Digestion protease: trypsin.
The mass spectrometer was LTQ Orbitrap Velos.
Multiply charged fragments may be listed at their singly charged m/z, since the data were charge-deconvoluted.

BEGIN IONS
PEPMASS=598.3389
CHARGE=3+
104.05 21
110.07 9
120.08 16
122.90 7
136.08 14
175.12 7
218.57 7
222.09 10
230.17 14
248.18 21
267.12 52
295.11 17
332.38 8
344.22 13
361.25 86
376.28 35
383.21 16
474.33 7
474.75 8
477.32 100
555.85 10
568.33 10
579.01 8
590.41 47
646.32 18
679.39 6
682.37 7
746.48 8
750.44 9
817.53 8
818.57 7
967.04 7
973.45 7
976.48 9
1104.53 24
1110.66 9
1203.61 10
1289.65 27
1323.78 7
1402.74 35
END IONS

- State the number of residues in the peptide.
  Residue count: 14.

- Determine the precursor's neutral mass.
  1791.995 Da, i.e. (m/z − 1.00728) × 3.

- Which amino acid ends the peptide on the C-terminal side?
  K (lysine).

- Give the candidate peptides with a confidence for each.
  - MYFIQHGVAGVITK[+229.1629] (99%)

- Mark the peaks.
  376.28 is y1, 477.32 is y2, 590.41 is y3, 746.48 is y5, 817.53 is y6, 555.85 is y9++, 295.11 is b2, 976.48 is b8, 1104.53 is b10, 1203.61 is b11, 267.12 is a2, 104.05 is imm(M), 110.07 is imm(H), 120.08 is imm(F), 136.08 is imm(Y), 230.17 is cleaved tag

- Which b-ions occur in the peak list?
  b2, b8, b10 and b11.

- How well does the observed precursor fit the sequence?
  The expected m/z is 598.3376, making the error +2.2 ppm.